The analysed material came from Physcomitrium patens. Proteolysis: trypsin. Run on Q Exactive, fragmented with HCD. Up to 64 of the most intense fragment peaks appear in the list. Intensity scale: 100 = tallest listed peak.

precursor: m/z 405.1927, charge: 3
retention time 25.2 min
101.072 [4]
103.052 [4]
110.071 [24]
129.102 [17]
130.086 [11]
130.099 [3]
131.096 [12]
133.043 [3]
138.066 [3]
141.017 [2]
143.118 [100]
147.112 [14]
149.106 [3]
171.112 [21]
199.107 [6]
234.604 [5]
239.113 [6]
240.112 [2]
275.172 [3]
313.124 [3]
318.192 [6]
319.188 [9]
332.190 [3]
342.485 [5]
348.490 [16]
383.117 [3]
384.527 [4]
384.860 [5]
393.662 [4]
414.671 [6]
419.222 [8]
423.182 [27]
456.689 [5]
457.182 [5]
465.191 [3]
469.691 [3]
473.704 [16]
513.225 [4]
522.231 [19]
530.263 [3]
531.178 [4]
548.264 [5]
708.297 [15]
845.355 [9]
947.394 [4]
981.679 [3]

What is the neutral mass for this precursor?
(m/z − 1.00728) × 3 = 1212.556 Da.

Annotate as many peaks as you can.
y1 147.112
y2 275.172
y3 332.190
y4 419.222
y5 548.264
y6 708.297
y7 845.355
y7²⁺ 423.182
y8²⁺ 473.704
y9²⁺ 522.231
y9³⁺ 348.490
b2 171.112
y1-H2O 129.102
y1-NH3 130.086
y7-NH3²⁺ 414.671
y8-NH3²⁺ 465.191
y9-H2O²⁺ 513.225
a2 143.118
int(PT) 199.107
int(TH) 239.113
Q immonium 101.072
H immonium 110.071
C(cam) immonium 133.043

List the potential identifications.
GIPTHC[Carbamidomethyl]ESGQK
Reliability: 0.99